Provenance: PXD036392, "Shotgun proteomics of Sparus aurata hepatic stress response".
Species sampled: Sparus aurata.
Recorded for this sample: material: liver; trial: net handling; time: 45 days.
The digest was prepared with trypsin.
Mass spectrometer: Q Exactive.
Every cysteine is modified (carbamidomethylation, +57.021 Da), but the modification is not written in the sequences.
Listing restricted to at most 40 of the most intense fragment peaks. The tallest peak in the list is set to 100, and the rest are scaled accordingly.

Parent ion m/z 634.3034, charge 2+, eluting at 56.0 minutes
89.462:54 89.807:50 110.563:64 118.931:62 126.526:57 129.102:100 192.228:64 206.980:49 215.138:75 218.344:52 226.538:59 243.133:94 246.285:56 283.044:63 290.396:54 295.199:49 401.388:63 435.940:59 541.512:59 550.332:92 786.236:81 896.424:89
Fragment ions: y4 550.332, y7 896.424, b2 243.133, a2 215.138
Suggested sequence: LEEACDIYVR
Posterior probability: 90%
Molecular formula: C54H86N14O19S; Explained intensity: 24%; Bonds covered: 3 of 9; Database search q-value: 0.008; Precursor neutral mass: 1266.592 Da